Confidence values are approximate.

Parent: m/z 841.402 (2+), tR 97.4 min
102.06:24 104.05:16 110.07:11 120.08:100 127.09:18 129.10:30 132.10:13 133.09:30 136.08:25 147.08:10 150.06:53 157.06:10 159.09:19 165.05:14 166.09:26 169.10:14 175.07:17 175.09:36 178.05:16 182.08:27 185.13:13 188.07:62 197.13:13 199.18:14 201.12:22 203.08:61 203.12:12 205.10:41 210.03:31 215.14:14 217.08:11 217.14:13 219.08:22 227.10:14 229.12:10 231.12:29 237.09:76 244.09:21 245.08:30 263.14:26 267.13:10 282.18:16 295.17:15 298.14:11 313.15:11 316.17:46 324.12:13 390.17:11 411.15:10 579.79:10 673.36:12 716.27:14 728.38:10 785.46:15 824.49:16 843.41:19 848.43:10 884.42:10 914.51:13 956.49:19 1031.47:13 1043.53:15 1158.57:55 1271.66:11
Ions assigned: 102.06: immonium E | 104.05: immonium M | 150.06: y1 | 175.09: a2 | 203.08: b2 | 219.08: y2-H2O | 237.09: y2 | 316.17: b3 | 324.12: y3 | 411.15: y4 | 579.79: b10²⁺ | 785.46: b7 | 914.51: b8 | 1043.53: b9 | 1158.57: b10 | 1271.66: b11
Rank 1: AMIIDKLEEDISSSM
Confidence: confident, 99%
Modifications: none; Chemical formula: C70H120N16O27S2; Backbone bonds with an ion: 10 of 14; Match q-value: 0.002; Source protein: Poly(rC)-binding protein 2 (PCBP2, Q15366); Position in protein: 73-87; Taxon: Homo sapiens; Precursor neutral mass: 1680.789 Da; Order taken from the database: A1-M2, I4-L7

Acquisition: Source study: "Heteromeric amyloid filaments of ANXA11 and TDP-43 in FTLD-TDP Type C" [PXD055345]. The sample was prepared from Homo sapiens. Recorded for this sample: material: prefrontal cortex, sarkosyl-insoluble filament extract; clinical group: FTLD-TDP type C; extract: sarkosyl-insoluble, chymotrypsin digest; fraction: 2. The digestion used chymotrypsin. Note that the data were acquired on Q Exactive Plus with HCD fragmentation.